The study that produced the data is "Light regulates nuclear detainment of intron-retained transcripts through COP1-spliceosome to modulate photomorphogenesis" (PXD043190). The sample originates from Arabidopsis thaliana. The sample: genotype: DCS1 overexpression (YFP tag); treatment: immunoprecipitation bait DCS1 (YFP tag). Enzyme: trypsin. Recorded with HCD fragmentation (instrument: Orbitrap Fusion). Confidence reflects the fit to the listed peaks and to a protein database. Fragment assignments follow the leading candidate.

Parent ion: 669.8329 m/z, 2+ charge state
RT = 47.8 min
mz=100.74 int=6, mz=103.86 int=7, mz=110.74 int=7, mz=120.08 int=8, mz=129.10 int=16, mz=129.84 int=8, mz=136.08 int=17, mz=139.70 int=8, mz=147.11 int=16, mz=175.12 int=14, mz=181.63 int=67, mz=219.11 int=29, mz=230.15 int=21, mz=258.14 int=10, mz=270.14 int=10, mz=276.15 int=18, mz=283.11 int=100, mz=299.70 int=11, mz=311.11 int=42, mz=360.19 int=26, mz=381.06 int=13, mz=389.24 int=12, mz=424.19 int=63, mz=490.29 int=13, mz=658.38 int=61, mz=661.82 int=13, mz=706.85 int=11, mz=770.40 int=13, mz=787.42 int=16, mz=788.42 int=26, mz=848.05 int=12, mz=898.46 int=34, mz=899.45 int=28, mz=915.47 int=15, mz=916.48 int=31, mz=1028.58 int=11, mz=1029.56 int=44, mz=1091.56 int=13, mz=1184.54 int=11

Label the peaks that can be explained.
y(1)-H2O = 129.10, imm Y = 136.08, y(1) = 147.11, y(2)-H2O = 258.14, PAT internal = 270.14, y(2) = 276.15, a(2) = 283.11, b(2) = 311.11, b(3)-CH4SO = 360.19, y(3) = 389.24, b(3) = 424.19, y(4) = 490.29, y(6) = 658.38, y(7) = 787.42

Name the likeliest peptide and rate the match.
M[+15.9949]YIQEPATIEK
Est. probability: 0.99

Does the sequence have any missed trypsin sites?
No.